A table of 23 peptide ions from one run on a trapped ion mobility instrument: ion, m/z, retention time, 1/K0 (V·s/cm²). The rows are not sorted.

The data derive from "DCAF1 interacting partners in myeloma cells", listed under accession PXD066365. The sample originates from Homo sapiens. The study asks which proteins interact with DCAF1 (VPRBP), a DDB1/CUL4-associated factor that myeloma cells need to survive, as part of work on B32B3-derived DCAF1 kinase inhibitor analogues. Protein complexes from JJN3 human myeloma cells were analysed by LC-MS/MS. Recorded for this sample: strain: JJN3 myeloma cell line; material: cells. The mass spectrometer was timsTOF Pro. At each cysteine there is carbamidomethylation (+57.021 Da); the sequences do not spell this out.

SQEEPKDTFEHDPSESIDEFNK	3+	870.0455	64.6	0.942
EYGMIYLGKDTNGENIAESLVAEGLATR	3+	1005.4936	106.0	1.047
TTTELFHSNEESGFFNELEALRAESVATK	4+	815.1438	101.0	1.023
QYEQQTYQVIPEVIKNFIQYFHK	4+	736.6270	114.0	0.941
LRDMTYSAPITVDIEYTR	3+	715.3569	86.4	0.886
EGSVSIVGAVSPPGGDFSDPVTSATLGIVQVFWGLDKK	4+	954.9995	118.8	1.094
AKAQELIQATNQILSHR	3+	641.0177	74.8	0.884
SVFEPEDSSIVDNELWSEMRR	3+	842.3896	98.1	0.982
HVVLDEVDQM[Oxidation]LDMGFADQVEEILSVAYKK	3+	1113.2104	117.3	1.103
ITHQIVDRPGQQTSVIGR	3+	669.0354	45.6	0.848
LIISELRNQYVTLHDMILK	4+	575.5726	99.3	0.856
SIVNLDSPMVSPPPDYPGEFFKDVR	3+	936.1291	102.8	1.013
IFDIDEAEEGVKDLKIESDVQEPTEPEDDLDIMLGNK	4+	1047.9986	107.1	1.018
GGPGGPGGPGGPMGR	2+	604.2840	38.5	0.861
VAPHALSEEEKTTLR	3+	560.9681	41.6	0.832
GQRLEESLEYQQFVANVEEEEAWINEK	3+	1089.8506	106.4	1.057
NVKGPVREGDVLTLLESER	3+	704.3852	82.9	0.942
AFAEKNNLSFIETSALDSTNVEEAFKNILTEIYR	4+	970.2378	116.9	0.967
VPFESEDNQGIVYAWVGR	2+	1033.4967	97.3	1.132
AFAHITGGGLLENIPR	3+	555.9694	84.2	0.810
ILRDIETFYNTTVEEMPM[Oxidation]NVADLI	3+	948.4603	113.8	1.030
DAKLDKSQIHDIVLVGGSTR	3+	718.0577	63.2	0.891
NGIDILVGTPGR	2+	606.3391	76.2	0.890